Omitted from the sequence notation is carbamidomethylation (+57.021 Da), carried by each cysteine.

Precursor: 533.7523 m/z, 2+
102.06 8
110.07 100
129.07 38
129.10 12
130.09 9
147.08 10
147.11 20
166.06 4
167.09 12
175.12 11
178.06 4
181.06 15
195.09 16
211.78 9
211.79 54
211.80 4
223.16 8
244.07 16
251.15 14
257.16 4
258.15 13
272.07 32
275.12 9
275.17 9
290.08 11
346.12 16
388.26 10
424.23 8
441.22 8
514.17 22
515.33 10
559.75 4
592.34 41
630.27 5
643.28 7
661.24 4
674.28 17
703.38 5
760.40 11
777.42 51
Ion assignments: 777.42 = y7, 592.34 = y5, 272.07 = b2-H2O, 514.17 = b5-H2O, 147.11 = y1, 346.12 = int(CGQ), 258.15 = y2-NH3, 129.10 = y1-H2O, 760.40 = y7-NH3, 290.08 = b2, 388.26 = y3, 275.17 = y2, 130.09 = y1-NH3, 102.06 = a1, 703.38 = y6-NH3, 661.24 = b6-H2O, 257.16 = y2-H2O
Peptide: ECGQGFLQK (80%); alternatively ECGQGFIQK (15%)
The I/L forms fit the peaks equally well.
Precursor neutral mass: 1065.490 Da

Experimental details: Sample from Homo sapiens. Peptides were produced with trypsin as the protease. For these spectra the fragmentation method was HCD.